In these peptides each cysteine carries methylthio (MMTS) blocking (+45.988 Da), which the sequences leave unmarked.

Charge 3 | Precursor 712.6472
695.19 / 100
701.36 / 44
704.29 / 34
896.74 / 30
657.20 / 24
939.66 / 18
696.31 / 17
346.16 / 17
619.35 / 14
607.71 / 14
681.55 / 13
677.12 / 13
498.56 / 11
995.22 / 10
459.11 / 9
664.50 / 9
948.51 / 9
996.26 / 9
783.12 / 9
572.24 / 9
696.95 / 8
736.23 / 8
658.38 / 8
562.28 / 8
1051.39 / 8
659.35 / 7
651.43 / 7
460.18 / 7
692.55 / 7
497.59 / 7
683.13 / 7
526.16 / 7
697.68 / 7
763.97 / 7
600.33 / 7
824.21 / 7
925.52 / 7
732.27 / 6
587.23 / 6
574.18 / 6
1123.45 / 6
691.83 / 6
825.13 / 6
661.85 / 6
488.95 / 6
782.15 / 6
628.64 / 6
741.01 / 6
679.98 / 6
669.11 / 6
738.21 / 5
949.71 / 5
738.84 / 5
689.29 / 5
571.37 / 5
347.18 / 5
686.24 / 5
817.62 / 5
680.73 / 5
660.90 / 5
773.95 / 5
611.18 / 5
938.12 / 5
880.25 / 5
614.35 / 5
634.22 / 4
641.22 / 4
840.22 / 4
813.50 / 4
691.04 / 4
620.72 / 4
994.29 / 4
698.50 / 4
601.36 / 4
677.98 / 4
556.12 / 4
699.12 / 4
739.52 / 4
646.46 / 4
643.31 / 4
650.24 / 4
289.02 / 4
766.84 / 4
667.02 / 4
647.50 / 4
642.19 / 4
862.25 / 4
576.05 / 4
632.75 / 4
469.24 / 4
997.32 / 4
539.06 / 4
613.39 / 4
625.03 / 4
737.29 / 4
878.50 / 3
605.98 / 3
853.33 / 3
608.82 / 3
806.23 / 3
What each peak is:
ion	m/z
y3	289.02
y4	346.16
y5	459.11
b11²⁺	498.56
b12²⁺	572.24
b6	574.18
y6	587.23
y14-H2O²⁺	619.35
b15²⁺ or y15²⁺	657.20
y7	736.23
y7+i	737.29
b8	824.21
y9	880.25
y11	994.29
b11	995.22
Likeliest peptide: LQSSSASYGGGFGGGSCQLGGGR
Probability correct: 0.99
Other contenders: none
Mods: only the fixed ones; Monoisotopic mass: 2134.9160 Da; Cleavages seen: 10 of 22; From protein: Keratin, type I cytoskeletal 13 (KRT13, P13646); Organism: Homo sapiens; Observed mass: 2134.920 Da

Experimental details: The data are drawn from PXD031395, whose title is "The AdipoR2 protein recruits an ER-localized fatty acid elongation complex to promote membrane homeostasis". Species listed for the study: Caenorhabditis elegans and Homo sapiens. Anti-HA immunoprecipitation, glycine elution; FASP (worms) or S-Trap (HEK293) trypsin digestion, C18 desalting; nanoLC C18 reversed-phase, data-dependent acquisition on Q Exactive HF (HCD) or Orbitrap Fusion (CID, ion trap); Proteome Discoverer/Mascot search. The sample: material: whole worms; extract: anti-HA immunoprecipitate; method: Orbitrap Fusion, CID ion trap. Digestion was done with trypsin. The experiment used CID for fragmentation. Low-resolution MS/MS; allow 0.5 m/z on fragment masses.